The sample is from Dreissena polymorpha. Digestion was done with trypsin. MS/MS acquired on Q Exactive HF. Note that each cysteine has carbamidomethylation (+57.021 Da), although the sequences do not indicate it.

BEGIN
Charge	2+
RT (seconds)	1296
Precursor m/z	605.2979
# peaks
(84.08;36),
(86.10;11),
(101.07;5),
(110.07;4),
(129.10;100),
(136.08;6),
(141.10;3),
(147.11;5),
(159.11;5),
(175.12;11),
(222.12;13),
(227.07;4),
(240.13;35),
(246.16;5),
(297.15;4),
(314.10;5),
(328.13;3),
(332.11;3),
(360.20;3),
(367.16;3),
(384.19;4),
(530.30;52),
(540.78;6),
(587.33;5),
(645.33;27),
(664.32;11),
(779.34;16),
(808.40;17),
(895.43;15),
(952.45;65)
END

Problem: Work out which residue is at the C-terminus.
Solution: Arginine (R)

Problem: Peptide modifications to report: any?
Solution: Yes. What should be reported: deamidation on N6.

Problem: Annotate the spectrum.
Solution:
ion	m/z
y1 +R	175.12
y2 +A	246.16
y3 +N	360.20
y5 +GL	530.30
y6 +N(+0.98)	645.33
y7 +Y	808.40
y8 +S	895.43
y9 +G	952.45
y10(2+) +K	540.78
b2-H2O	240.13
b3-H2O	297.15
b4-H2O	384.19
immonium K-NH3	84.08
immonium L/I	86.10
immonium Y	136.08

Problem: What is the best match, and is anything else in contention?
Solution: EKGSYN(+0.98)GLNAR
How sure: 0.99

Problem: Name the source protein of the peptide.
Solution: Jacalin-type lectin domain-containing protein (DPMN_031971, A0A9D4RJL3), residues 340 to 350 (other genes whose proteins hold it: 2).

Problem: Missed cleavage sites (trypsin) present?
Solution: 1 left uncut: after K2.